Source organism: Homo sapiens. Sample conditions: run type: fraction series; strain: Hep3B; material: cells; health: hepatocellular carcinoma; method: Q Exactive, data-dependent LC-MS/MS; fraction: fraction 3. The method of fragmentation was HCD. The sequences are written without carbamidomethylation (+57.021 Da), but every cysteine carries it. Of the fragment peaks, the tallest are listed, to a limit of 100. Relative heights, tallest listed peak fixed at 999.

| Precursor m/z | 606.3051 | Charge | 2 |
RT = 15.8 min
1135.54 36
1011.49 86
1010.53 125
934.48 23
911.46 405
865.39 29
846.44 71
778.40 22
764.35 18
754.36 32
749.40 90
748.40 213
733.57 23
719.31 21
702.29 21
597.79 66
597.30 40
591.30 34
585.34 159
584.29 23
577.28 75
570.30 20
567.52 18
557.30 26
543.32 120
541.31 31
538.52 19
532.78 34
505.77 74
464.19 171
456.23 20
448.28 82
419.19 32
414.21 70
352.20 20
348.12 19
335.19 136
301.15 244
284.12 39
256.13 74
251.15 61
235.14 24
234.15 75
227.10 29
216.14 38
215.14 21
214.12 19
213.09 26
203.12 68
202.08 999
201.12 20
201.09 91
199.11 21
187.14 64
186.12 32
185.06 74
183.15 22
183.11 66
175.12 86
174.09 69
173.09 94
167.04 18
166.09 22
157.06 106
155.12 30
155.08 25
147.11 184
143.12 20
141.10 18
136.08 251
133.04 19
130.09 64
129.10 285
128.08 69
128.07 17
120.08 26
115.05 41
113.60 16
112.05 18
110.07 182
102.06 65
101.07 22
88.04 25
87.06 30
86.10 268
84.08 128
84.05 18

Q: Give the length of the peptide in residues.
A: 10 residues in total.

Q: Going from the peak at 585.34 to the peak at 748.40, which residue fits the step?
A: The spacing comes out at 163.06. That corresponds to tyrosine (Y), residue mass 163.06.

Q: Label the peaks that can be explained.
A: {"imm K-NH3": 84.08, "imm L/I": 86.10, "imm N": 87.06, "imm H": 110.07, "y1-H2O": 129.10, "y1-NH3": 130.09, "imm Y": 136.08, "y1": 147.11, "a2": 174.09, "b2-NH3": 185.06, "NV-CO internal": 186.12, "IT-CO internal": 187.14, "b2": 202.08, "NV internal": 214.12, "IT internal": 215.14, "y2-H2O": 216.14, "y2": 234.15, "HI internal": 251.15, "b3-NH3": 284.12, "b3": 301.15, "y3": 335.19, "HIT internal": 352.20, "YHI internal": 414.21, "y4": 448.28, "y7++": 456.23, "YYH internal": 464.19, "y8++": 505.77, "YYHI internal": 577.28, "y5": 585.34, "p-H2O++": 597.30, "p-NH3++": 597.79, "y6": 748.40, "b6": 764.35, "y7": 911.46, "y8": 1010.53}

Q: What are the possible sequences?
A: SNVYYHITSK
Confidence: very strong

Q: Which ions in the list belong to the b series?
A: b2, b3 and b6.

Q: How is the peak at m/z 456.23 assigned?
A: Peak at m/z 456.23, assigned y7++: the last 7 residues (YYHITSK), charge 2+.

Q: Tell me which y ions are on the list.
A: y1, y2, y3, y4, y5, y6, y7 and y8.